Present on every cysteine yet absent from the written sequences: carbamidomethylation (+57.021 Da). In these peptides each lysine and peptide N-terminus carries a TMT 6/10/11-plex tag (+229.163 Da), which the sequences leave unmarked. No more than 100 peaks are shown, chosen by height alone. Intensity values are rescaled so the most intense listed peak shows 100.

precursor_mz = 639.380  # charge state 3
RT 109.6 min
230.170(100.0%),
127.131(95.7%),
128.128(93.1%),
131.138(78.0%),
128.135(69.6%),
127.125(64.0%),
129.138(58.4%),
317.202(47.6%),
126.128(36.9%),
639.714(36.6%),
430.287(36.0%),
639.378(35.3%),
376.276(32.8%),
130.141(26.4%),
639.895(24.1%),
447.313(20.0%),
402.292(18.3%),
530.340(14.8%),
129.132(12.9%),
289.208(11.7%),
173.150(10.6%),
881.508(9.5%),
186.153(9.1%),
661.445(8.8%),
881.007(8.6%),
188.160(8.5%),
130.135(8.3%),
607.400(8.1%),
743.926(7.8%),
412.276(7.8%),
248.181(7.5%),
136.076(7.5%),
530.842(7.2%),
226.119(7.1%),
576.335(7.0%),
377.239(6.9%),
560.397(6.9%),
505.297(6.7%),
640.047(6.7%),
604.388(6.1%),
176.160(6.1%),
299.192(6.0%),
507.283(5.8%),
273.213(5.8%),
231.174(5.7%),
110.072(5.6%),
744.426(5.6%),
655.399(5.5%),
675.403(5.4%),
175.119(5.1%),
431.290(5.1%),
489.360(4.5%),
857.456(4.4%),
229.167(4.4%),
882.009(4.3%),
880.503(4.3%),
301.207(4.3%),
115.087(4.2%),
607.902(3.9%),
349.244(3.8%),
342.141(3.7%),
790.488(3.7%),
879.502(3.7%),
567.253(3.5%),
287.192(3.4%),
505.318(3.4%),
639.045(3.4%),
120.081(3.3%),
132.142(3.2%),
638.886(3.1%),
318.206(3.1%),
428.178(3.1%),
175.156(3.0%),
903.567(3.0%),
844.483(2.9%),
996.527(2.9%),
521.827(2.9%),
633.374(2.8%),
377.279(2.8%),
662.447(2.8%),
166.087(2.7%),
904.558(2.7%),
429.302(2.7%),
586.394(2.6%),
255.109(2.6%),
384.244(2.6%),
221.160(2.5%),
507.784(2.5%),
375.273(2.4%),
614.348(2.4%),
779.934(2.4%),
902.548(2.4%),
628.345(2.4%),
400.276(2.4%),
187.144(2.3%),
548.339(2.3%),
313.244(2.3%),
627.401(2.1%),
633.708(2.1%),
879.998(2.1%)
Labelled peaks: y1 (376.276), y2 (447.313), y3 (560.397), y4 (661.445), y5 (790.488), y6 (903.567), y7(2+) (530.340), y11(2+) (743.926), b1 (317.202), b2 (430.287), b4 (655.399), b6 (857.456), b7(2+) (507.283), b9(2+) (628.345), y2-H2O (429.302), y7-NH3(2+) (521.827), b2-H2O (412.276), b7-NH3 (996.527), a1 (289.208), a2 (402.292), a4 (627.401), prec-H2O(3+) (633.374), prec(3+) (639.378), int PQ (226.119), int PQSD (428.178), tag ion (230.170), reporter (126.128), reporter (127.125), reporter (127.131), reporter (128.128), reporter (128.135), reporter (129.132), reporter (129.138), reporter (130.135), reporter (130.141), reporter (131.138), reporter+i (132.142), tag ion+i (231.174), b1+i (318.206), y1+i (377.279), b2+i (431.290), b7(2+)+i (507.784), y7(2+)+i (530.842), prec-H2O(3+)+i (633.708), prec(3+)+i (639.714), prec(3+)+2i (640.047), y4+i (662.447), y11(2+)+i (744.426)
Sequence: SIPQSDRIETLAK [very strong]
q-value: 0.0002
Probably mixed in: FQAVVEK, 2+, precursor 639.90. Ions: b2 (505.297), y2 (505.318), b3 (576.335), y3 (604.388), b4 (675.403), y6 (902.548)

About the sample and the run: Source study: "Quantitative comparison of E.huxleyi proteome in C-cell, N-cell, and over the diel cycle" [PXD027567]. The sample material stems from Emiliania huxleyi. Proteins were digested with trypsin. Acquisition details: instrument Q Exactive HF, fragmentation HCD.